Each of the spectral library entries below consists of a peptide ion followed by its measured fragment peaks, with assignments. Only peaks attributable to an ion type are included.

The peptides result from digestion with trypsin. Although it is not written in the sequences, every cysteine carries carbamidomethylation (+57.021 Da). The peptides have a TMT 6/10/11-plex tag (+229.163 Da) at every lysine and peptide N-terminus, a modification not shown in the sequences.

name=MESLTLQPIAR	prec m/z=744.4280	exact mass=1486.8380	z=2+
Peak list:
112.087(6.76) <Imm-R-NH3>
158.092(11.18) <y1-NH3>
175.119(62.65) <y1>
183.149(27.13) <internal-PI-CO>
211.144(15.10) <internal-PI>
229.129(13.34) <y2-NH3>
230.170(100.00) <tag ion>
242.149(6.27) <internal-LQ>
246.156(7.26) <y2>
282.181(9.10) <internal-PIA>
333.215(27.67) <a1>
342.213(4.54) <y3-NH3>
361.210(32.84) <b1>
439.266(30.99) <y4-NH3>
456.292(27.20) <y4>
462.258(15.88) <a2>
490.253(34.87) <b2>
559.276(4.10) <b3-H2O>
577.285(34.12) <b3>
584.352(5.73) <y5>
662.373(10.03) <a4>
690.368(26.40) <b4>
697.434(5.90) <y6>
763.423(4.64) <a5>
773.404(25.25) <b5-H2O>
791.416(63.22) <b5>
798.481(16.81) <y7>
886.491(15.38) <b6-H2O>
904.499(25.94) <b6>
911.566(8.84) <y8>
998.599(25.95) <y9>
1004.561(6.02) <a7>
1032.559(33.54) <b7>
1127.640(23.57) <y10>
Confidence: secure